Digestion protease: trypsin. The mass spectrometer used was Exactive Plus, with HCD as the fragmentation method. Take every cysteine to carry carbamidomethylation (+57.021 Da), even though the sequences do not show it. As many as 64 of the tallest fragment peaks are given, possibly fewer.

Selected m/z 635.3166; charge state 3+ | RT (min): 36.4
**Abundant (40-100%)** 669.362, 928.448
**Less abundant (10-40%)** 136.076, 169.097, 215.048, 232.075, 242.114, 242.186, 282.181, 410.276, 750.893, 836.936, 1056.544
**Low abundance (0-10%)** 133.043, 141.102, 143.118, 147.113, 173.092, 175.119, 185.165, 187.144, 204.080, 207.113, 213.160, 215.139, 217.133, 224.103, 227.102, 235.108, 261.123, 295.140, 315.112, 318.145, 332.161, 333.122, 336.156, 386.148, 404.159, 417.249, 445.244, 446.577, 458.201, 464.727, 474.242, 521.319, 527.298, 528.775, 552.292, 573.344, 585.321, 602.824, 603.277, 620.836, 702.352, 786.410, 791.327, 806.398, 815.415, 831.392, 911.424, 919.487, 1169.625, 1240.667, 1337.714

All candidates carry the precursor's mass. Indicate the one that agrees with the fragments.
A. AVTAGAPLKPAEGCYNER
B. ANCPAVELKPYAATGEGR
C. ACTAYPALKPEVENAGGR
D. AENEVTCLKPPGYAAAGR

Answer: C
Matches among the b and y ions: 1 for A, 1 for B, 20 for C and 2 for D.

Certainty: near certain
Fragment matches: imm. C(cam) at 133.043; imm. Y at 136.076; internal PA-CO at 141.102; internal PA at 169.097; internal TA at 173.092; y1 at 175.119; a2 at 204.080; internal AY-CO at 207.113; internal PE at 227.102; b2 at 232.075; internal AY at 235.108; internal LK at 242.186; internal YP at 261.123; internal PAL at 282.181; b3-H2O at 315.112; internal TAY-H2O at 318.145; internal AYP at 332.161; b3 at 333.122; internal TAY at 336.156; b4-H2O at 386.148; b4 at 404.159; internal PALK at 410.276; internal YPAL at 445.244; y9++ at 464.727; y5 at 474.242; y10++ at 528.775; y11++ at 585.321; y12++ at 620.836; y13++ at 669.362; y7 at 702.352; y14++ at 750.893; y15++ at 786.410; y8 at 831.392; y16++ at 836.936; y9-NH3 at 911.424; y9 at 928.448; y10 at 1056.544; y11 at 1169.625; y12 at 1240.667; y13 at 1337.714